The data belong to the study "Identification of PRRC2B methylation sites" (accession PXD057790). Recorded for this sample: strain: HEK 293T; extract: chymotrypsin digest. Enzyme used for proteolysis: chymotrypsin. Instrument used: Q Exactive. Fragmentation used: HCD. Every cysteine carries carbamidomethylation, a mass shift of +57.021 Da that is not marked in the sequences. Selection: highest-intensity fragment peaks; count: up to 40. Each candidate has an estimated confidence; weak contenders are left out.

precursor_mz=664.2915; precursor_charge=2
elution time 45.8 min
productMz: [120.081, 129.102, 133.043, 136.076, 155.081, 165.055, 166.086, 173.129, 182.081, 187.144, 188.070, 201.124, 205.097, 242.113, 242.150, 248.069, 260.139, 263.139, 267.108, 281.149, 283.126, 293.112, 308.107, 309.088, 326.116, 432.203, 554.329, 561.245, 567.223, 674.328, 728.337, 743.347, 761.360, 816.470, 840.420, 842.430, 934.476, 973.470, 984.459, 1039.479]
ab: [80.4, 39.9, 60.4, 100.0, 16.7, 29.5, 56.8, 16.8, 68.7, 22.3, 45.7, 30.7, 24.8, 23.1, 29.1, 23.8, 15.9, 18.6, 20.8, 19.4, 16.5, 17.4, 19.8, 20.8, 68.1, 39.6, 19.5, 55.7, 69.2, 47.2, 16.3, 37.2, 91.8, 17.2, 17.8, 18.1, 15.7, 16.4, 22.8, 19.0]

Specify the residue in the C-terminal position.
Phenylalanine (F).

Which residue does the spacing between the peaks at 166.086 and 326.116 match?
Difference 160.030, in line with cysteine (C) with carbamidomethylation (residue mass 160.031).

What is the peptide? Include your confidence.
1. FFHELSPGSCF, 0.99

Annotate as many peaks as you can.
761.360 -> b6, 120.081 -> imm(F), 567.223 -> y5, 326.116 -> y2, 133.043 -> imm(C(cam)), 166.086 -> y1, 561.245 -> b4, 674.328 -> b5, 432.203 -> b3, 743.347 -> b6-H2O, 201.124 -> int(LS), 248.069 -> int(SC), 242.113 -> int(SPG), 984.459 -> b9-H2O, 267.108 -> int(HE), 308.107 -> y2-H2O, 173.129 -> int(LS-CO), 155.081 -> int(PG)

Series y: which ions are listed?
y1, y2 and y5.

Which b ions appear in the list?
b3, b4, b5 and b6.

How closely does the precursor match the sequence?
theoretical_mz=664.2924; error=-1.4 ppm.